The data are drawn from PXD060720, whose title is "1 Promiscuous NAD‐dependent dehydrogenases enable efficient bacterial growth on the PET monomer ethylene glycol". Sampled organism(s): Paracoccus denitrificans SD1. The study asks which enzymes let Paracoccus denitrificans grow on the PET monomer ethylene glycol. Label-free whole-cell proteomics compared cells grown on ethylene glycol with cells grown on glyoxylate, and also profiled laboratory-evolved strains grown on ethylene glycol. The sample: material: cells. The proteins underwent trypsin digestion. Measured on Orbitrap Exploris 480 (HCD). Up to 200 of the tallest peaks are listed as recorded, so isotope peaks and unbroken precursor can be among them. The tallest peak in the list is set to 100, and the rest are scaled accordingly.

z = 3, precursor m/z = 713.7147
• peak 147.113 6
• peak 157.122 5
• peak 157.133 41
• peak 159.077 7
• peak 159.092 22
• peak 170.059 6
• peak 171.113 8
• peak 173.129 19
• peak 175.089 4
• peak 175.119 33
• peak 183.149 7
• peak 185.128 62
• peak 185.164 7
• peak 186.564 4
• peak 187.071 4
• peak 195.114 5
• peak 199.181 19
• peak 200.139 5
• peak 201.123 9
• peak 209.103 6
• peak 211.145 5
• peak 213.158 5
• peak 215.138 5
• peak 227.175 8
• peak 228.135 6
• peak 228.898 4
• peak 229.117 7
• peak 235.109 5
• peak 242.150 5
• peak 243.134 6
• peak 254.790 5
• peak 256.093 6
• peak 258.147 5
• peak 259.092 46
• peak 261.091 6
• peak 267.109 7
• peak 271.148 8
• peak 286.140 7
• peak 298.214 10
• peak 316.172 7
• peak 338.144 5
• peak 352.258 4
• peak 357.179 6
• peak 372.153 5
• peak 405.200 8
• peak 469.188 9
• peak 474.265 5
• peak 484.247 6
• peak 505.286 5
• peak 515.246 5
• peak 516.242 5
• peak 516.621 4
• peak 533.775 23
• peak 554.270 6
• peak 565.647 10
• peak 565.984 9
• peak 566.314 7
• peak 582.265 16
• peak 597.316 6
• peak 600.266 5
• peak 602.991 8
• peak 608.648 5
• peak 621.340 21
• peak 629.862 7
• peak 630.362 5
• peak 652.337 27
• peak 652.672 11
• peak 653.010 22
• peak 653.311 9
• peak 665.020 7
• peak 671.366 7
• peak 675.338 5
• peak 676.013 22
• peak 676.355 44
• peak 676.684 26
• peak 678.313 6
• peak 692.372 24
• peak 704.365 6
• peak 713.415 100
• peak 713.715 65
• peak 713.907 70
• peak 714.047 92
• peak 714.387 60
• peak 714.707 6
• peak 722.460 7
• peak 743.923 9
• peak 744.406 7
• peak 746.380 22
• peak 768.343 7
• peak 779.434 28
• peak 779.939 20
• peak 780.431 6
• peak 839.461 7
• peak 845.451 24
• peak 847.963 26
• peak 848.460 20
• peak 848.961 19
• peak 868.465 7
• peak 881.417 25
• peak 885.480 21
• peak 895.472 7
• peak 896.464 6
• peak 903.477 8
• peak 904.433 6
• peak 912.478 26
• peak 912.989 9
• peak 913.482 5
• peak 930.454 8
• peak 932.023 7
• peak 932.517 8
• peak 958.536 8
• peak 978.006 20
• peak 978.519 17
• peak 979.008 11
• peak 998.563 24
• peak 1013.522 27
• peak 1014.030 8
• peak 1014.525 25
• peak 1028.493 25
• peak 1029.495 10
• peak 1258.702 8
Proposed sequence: IAMEHALDFLLNRPLKEE - 99%
PTMs: none | Precursor error: +1.3 ppm | Backbone bonds with an ion: 12 of 17 | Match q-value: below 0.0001 | From protein: Glycerol-3-phosphate dehydrogenase [NAD(P)+] (gpsA, A1B3J7) | Organism: Paracoccus denitrificans | Observed mass: 2138.122 Da
Peak assignments: precursor³⁺ iso1 = 714.05, precursor³⁺ = 713.72, b2 = 185.13, precursor³⁺ iso2 = 714.39, y2-H2O = 259.09, a2 = 157.13, y13²⁺ = 779.43, y16³⁺ = 652.34, y17²⁺ = 1013.52, y14²⁺ = 847.96, y15²⁺ = 912.48, b8 = 881.42, b9 = 1028.49, y8 = 998.56, y16³⁺ iso2 = 653.01, y10-NH3²⁺ = 621.34, y7 = 885.48, y14²⁺ iso1 = 848.46, y16²⁺ = 978.01, y13²⁺ iso1 = 779.94, y14²⁺ iso2 = 848.96, int. LL-CO = 199.18, b5 = 582.27, y16³⁺ iso1 = 652.67, b9 iso1 = 1029.50, int. LD-CO = 201.12, int. AMEH = 469.19, b6 = 653.31, y12²⁺ = 743.92, y10 = 1258.70, b16²⁺ iso1 = 932.52, int. LL = 227.18, y15-H2O²⁺ = 903.48, y17²⁺ iso1 = 1014.03, y3 = 405.20, y7-NH3 = 868.47, int. PL-CO = 183.15, y14-NH3²⁺ = 839.46, y10²⁺ = 629.86, b16²⁺ = 932.02, b3 = 316.17, int. EH = 267.11, int. LD = 229.12, int. HA = 209.10, int. ME = 261.09, y5-H2O = 597.32, int. LN = 228.14, int. LN-CO = 200.14, int. EHA = 338.14, int. PL = 211.15, y10²⁺ iso1 = 630.36, int. KE = 258.15